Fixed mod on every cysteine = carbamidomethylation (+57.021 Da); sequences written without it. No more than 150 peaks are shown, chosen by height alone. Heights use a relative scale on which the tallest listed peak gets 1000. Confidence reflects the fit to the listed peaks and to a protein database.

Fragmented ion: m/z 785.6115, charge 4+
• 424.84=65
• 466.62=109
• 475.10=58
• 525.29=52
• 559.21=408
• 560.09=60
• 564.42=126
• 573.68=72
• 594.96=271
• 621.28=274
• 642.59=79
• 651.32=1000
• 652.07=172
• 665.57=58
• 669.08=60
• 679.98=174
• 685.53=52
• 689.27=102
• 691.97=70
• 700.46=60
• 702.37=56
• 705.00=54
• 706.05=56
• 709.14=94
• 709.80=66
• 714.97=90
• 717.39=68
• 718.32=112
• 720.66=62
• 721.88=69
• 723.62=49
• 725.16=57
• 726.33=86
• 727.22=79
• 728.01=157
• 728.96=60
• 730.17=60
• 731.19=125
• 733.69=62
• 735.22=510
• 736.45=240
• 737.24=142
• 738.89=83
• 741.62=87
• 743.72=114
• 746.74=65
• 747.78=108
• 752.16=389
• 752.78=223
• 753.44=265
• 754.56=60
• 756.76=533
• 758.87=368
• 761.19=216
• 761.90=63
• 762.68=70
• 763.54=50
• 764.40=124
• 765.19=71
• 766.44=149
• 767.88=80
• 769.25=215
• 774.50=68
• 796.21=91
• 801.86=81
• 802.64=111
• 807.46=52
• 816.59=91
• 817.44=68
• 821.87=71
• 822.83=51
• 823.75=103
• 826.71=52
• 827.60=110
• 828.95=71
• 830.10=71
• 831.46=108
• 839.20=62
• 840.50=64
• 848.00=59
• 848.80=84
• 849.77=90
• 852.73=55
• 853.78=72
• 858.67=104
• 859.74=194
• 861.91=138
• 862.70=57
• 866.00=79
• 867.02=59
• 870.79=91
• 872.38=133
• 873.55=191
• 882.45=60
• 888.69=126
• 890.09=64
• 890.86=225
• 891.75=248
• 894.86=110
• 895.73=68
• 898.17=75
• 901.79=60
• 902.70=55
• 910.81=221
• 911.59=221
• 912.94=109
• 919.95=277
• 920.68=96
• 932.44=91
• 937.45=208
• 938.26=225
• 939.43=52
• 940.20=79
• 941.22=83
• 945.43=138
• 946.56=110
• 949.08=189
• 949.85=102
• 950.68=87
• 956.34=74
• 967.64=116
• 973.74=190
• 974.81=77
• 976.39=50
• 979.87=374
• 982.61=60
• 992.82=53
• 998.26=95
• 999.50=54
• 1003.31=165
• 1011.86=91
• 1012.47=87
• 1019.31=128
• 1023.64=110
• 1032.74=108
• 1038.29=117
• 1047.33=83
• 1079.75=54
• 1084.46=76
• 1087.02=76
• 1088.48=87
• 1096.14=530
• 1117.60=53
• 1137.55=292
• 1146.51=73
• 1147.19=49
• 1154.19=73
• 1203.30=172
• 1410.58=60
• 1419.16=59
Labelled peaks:
mz,ion
564.42,y6
621.28,y7 +G
735.22,y8 +N
919.95,y19++
1011.86,y21++ +AI
1117.60,b10
559.21,b10++
594.96,b11++ +A
679.98,b13++ +IG
827.60,b16++ +GS(+79.97)A
1096.14,b21++
1203.30,b23++ +TL
979.87,b29+++
718.32,y8-NH3
831.46,y9-NH3
932.44,y10-NH3
821.87,b17-H3PO4++
949.08,b19-H3PO4++
1154.19,b23-H3PO4++
651.32,b12++ or y14-H3PO4++
761.19,p-H3PO4++++
Top candidate: KKDEEDTTAVAIGGS(+79.97)ASSS(+79.97)PVTLNGGGFVGK - long shot; KKDEEDTTAVAIGGSAS(+79.97)SS(+79.97)PVTLNGGGFVGK - long shot; KKDEEDTTAVAIGGS(+79.97)AS(+79.97)SSPVTLNGGGFVGK - long shot; KKDEEDTTAVAIGGSASS(+79.97)S(+79.97)PVTLNGGGFVGK - long shot
Protein match: Serine/threonine-protein kinase 52 (CBC2, Q9FGB1)
Protein positions: 38-68
Precursor neutral mass: 3138.417 Da

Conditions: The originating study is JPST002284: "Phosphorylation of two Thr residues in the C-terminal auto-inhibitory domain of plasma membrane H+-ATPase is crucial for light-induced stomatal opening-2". Sampled organism(s): Arabidopsis thaliana. Conditions of this sample: material: guard cell protoplasts; extract: phosphopeptide enrichment (HAMMOC titania). Protein digestion was performed with trypsin. Instrument: LTQ Orbitrap. Fragment tolerance: 0.5 m/z.